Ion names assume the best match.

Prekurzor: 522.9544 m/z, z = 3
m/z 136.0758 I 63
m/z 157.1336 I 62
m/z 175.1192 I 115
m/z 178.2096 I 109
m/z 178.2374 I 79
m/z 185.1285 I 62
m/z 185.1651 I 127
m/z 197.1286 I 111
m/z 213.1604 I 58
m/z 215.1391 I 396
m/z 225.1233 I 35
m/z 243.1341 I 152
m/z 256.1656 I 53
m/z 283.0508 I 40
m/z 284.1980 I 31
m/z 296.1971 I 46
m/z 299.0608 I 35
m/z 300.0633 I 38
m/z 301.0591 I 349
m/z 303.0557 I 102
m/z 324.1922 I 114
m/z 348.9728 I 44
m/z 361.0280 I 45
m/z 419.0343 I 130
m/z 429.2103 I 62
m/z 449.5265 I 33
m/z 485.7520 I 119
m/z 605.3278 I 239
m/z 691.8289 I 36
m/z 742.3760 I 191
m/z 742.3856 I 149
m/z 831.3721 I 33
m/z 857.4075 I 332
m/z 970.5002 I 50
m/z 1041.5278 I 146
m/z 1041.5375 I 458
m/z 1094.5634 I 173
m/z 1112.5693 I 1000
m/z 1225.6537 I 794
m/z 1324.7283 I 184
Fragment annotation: 175.1192: y1 +R, 605.3278: y5, 742.3856: y6 +H, 857.4075: y7 +D, 429.2103: y7(2+), 970.5002: y8 +L, 485.7520: y8(2+), 1041.5278: y9 +A, 1112.5693: y10 +A, 1225.6537: y11 +L, 1324.7283: y12 +V, 243.1341: b2 +EL, 1094.5634: y10-H2O, 225.1233: b2-H2O, 324.1922: b3-H2O, 215.1391: a2, 157.1336: int LA-CO, 185.1285: int LA, 185.1651: int LV-CO, 213.1604: int LV, 256.1656: int LAA, 284.1980: int VLA
Candidate peptides:
1) ELVLAALDHTVTER (0.99)
Modified residues: none
Precursor error: +0.0 ppm
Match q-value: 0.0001
Organism: Trichoplusia ni
Precursor neutral mass: 1565.841 Da
Stretches of unproven order: E1-L2, T10-E13

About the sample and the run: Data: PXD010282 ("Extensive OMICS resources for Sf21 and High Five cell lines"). Organisms in this study: Spodoptera frugiperda and Trichoplusia ni. Sample details: strain: High Five; material: cells; extract: tryptic peptides, high pH reversed-phase prefractionated; method: MaxQuant Andromeda peak list, HCD FTMS. The proteins had been digested by trypsin. Note that fragments of known charge are reported as if singly charged.